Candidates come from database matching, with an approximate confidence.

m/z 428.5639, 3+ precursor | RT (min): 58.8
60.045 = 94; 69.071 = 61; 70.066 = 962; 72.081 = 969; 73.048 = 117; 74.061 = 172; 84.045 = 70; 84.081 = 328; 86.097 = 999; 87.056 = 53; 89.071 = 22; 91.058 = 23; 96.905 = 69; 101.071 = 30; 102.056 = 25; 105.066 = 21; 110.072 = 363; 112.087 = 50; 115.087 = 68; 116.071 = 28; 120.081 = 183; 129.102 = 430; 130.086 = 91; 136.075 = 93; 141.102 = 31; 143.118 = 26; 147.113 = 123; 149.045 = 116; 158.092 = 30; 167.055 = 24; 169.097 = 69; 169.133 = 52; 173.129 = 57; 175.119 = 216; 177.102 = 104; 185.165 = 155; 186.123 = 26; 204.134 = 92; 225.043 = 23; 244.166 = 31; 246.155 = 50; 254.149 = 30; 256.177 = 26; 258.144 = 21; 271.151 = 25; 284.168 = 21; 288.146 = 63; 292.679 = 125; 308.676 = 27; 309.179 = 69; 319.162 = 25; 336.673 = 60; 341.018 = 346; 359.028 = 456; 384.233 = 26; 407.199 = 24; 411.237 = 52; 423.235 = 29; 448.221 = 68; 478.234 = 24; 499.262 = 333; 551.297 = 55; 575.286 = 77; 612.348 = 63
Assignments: P immonium at 70.066, V immonium at 72.081, y1++ at 74.061, E-H2O immonium at 84.045, K-NH3 immonium at 84.081, L/I immonium at 86.097, Q immonium at 101.071, E immonium at 102.056, R-NH3 immonium at 112.087, b2-NH3++ at 120.081, y1-H2O at 129.102, y1-NH3 at 130.086, int. PA-CO at 141.102, y1 at 147.113, int. PA at 169.097, b2 at 256.177, y2-H2O at 258.144, y5++ at 288.146, y6++ at 336.673, b3 at 384.233, y3 at 407.199, y4 at 478.234, b4 at 499.262, y5 at 575.286, b5 at 612.348
Best candidate: VRQDIPPAMEK
Assignment confidence: 99%
Modified residues: none
Formula: C55H94N16O17S
Calculated mass: 1282.6704 Da
Intensity explained: 61%
Cleavages seen: 8 of 10
Precursor neutral mass: 1282.670 Da

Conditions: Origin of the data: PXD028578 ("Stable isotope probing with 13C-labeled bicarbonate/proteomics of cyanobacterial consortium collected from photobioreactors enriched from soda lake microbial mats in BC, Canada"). Sample details: organism: cyanobacterial consortium (Candidatus Phormidium alkaliphilum with heterotrophic bacteria); material: cell pellet; treatment: 13C-bicarbonate (2% 13C); setting: stirred photobioreactor, 16:8 h light:dark. Proteins were digested with trypsin. Instrument and fragmentation method: Q Exactive, HCD.